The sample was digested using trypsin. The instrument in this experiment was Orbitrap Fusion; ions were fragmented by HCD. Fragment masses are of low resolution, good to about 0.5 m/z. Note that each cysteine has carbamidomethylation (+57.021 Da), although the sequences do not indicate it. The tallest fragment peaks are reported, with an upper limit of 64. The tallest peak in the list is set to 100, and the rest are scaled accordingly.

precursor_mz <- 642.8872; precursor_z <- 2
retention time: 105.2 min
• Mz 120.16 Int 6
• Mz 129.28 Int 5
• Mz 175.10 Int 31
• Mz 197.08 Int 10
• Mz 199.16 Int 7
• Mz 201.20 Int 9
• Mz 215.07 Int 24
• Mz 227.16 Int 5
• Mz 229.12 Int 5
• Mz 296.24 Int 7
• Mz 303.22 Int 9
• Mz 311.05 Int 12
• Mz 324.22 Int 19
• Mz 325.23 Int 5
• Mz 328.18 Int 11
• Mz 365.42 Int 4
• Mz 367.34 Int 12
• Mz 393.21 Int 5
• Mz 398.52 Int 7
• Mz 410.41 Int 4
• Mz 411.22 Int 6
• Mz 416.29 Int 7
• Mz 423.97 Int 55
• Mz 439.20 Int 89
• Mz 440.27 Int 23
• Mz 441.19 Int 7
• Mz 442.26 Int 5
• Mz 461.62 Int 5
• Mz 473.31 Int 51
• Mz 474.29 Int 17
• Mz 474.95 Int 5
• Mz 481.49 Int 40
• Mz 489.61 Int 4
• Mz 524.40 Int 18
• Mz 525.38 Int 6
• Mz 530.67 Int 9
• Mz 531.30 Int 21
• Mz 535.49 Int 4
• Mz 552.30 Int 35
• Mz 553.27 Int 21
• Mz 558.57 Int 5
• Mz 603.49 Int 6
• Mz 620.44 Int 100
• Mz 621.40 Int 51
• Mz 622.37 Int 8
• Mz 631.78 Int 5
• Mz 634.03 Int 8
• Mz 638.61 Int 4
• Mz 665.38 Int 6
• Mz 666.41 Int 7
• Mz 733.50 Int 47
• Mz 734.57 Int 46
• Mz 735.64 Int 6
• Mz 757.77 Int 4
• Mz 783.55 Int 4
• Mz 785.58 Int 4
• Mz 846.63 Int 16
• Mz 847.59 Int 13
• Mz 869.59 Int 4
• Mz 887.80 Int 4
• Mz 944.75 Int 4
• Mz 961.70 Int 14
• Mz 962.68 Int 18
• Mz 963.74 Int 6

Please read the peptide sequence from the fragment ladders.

The precursor appears at m/z 642.8872 with charge 2+; its neutral mass is 1283.760 Da.

y series, C-terminal end first, starting from the mass of water plus a proton (19.018):
y1 175.10: +156.08 = R
y2 303.22: +128.12 = K/Q
y3 416.29: +113.07 = L/I
y4 473.31: +57.02 = G
y5 620.44: +147.13 = F
y6 733.50: +113.06 = L/I
y7 846.63: +113.13 = L/I
y8 961.70: +115.07 = D
From: last y ion; to: whole peptide (MH+); difference: 323.07 = perhaps C(+57.02) + Y, or H + W (order unknown)

b ladder, read from the N-terminal end, beginning with a proton (1.007):
b 324.22: +323.21 = perhaps C(+57.02) + Y, or H + W (order unknown)
b 439.20: +114.98 = D
b 552.30: +113.10 = L/I
b 665.38: +113.08 = L/I
b 869.59: +204.21 = perhaps F + G, or G + M(+15.99) (order unknown)
Step from the last b ion to MH+ less water: 397.17 = a gap of unknown composition

From these steps alone: {323.21}DLLFGL(K/Q)R. L stands for leucine or isoleucine, which have the same mass.

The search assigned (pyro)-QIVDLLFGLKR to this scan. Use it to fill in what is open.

(pyro)-QIV accounts for the 323.21 gap (calc. 323.185).
The whole peptide comes to 1283.760 Da, against 1283.760 measured.

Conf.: 0.99
Marked peaks:
- 120.16: imm(F)
- 175.10: y1
- 197.08: a2
- 296.24: a3
- 303.22: y2
- 311.05: y5++
- 324.22: b3
- 367.34: y6++
- 411.22: a4
- 416.29: y3
- 423.97: y7++
- 439.20: b4
- 440.27: b4 iso1
- 473.31: y4
- 474.29: y4 iso1
- 481.49: y8++
- 552.30: b5
- 620.44: y5
- 621.40: y5 iso1
- 634.03: parent-H2O++
- 665.38: b6
- 733.50: y6
- 846.63: y7
- 869.59: b8
- 961.70: y8